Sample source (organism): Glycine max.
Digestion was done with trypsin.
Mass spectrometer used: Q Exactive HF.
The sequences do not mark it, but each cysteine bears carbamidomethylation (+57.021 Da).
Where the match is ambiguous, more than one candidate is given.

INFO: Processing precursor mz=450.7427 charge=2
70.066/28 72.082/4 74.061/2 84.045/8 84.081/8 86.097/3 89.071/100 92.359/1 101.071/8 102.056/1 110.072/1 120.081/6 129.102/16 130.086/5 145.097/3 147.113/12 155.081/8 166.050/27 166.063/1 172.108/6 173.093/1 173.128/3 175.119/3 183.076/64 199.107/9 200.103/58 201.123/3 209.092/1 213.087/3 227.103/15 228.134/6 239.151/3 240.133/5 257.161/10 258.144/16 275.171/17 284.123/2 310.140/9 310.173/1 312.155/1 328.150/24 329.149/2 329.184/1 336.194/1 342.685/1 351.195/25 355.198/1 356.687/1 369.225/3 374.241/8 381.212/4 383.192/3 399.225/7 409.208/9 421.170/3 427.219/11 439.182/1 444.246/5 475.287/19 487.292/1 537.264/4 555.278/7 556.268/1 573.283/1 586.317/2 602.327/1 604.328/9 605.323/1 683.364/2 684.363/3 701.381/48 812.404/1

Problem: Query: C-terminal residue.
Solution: Residue: lysine (K).

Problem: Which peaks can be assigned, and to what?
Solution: 147.113: y1 +K; 275.171: y2 +Q; 374.241: y3 +V; 475.287: y4 +T; 604.328: y5 +E; 701.381: y6 +P; 351.195: y6 2+; 200.103: b2 +AQ; 129.102: y1-H2O; 130.086: y1-NH3; 257.161: y2-H2O; 258.144: y2-NH3; 586.317: y5-H2O; 683.364: y6-H2O; 342.685: y6-NH3 2+; 183.076: b2-NH3; 172.108: a2; 173.128: internal TV-CO; 199.107: internal PE-CO; 201.123: internal TV; 209.092: internal PE-H2O; 227.103: internal PE; 228.134: internal VQ; 310.140: internal PET-H2O; 328.150: internal PET; 329.184: internal TVQ; 427.219: internal PETV; 555.278: internal PETVQ; 70.066: immonium P; 72.082: immonium V; 74.061: immonium T; 84.045: immonium E-H2O; 84.081: immonium K-NH3; 101.071: immonium Q; 102.056: immonium E

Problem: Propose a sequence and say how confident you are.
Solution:
* AQPETVQK | confident, 99%

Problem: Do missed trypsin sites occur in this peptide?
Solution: None were missed.

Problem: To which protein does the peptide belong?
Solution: Acyl carrier protein (LOC100500644, A0A0R0JYM4), residues 102 to 109 (not unique: other genes encoding it, 2).